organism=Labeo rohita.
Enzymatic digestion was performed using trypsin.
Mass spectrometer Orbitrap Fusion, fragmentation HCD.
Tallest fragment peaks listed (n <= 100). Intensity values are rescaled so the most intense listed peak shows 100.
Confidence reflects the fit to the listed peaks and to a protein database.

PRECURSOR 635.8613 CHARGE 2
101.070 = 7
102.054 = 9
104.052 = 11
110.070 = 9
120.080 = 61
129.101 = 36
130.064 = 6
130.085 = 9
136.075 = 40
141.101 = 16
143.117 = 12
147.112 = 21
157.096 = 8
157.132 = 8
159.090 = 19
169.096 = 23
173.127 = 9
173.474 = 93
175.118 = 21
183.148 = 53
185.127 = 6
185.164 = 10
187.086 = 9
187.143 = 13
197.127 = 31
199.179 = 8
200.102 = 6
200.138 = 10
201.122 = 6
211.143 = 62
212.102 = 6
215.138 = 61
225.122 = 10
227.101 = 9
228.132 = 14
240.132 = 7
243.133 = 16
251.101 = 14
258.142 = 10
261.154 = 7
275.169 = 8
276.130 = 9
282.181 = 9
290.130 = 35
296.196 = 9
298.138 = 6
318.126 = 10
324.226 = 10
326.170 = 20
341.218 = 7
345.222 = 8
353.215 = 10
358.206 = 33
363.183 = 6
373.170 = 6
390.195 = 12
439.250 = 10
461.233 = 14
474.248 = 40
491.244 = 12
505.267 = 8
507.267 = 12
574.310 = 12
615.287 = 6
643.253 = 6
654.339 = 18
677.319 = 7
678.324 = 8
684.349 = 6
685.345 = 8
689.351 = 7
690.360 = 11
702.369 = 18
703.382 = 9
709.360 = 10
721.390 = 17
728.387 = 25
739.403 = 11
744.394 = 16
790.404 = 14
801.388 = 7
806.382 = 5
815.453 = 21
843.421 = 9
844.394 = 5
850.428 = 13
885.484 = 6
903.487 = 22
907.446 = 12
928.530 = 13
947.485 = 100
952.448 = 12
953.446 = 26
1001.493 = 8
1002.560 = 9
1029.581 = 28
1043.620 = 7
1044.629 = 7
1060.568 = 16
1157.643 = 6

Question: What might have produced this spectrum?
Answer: LPLPETIGGFAR (99%)

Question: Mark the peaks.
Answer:
imm. E	102.054
imm. F	120.080
y1	175.118
a2	183.148
b2	211.143
internal IGG	228.132
internal GFA	276.130
b3	324.226
y9^2	474.248
y5	507.267
y7-H2O	703.382
y7	721.390
y8	850.428
y9	947.485
y10	1060.568

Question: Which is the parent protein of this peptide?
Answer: CDGSH iron-sulfur domain-containing protein 2 (H4Q32_004968, A0ABQ8N0D2), residues 21 to 32.

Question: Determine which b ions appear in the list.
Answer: b2 and b3.